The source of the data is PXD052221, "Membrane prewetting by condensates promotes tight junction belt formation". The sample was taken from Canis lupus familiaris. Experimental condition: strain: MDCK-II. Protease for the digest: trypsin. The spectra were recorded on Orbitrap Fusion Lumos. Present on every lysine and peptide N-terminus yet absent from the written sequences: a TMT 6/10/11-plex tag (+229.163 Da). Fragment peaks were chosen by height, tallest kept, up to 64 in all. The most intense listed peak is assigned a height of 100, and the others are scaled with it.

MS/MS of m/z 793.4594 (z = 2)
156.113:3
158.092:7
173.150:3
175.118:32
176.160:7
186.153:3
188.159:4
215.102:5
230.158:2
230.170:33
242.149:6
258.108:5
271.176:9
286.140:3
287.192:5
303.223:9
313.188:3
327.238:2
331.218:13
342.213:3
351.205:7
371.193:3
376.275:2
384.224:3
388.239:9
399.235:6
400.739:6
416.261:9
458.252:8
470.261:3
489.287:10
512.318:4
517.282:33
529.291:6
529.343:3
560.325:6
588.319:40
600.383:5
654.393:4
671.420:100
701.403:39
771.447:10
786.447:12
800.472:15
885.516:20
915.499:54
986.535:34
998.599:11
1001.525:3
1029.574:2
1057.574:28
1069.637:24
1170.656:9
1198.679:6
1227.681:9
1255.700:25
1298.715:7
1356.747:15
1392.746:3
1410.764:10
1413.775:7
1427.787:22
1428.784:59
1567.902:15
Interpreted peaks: [(175.118, "y_1 +R"), (416.261, "y_4 +GAL"), (529.343, "y_5 +L"), (600.383, "y_6 +A"), (671.420, "y_7 +A"), (786.447, "y_8 +D"), (885.516, "y_9 +V"), (998.599, "y_10 +I"), (1069.637, "y_11 +A"), (1198.679, "y_12 +E"), (1255.700, "y_13 +G"), (331.218, "b_1 +T"), (388.239, "b_2 +G"), (517.282, "b_3 +E"), (588.319, "b_4 +A"), (701.403, "b_5 +I"), (800.472, "b_6 +V"), (915.499, "b_7 +D"), (986.535, "b_8 +A"), (1057.574, "b_9 +A"), (1170.656, "b_10 +L"), (1227.681, "b_11 +G"), (1298.715, "b_12 +A"), (158.092, "y_1-NH3"), (271.176, "y_2-NH3"), (342.213, "y_3-NH3"), (399.235, "y_4-NH3"), (512.318, "y_5-NH3"), (654.393, "y_7-NH3"), (303.223, "a_1"), (489.287, "a_3"), (560.325, "a_4"), (1029.574, "a_9"), (215.102, "internal VD"), (242.149, "internal ALG"), (258.108, "internal GEA"), (286.140, "internal VDA"), (313.188, "internal AALG"), (371.193, "internal GEAI"), (230.170, "tag ion")]
Match: TGEAIVDAALGALR
Confidence: almost certain, 99%
Modifications: only the fixed ones; Theoretical neutral mass: 1584.9038 Da; Bond coverage: 13 of 13; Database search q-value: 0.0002; Observed mass: 1584.904 Da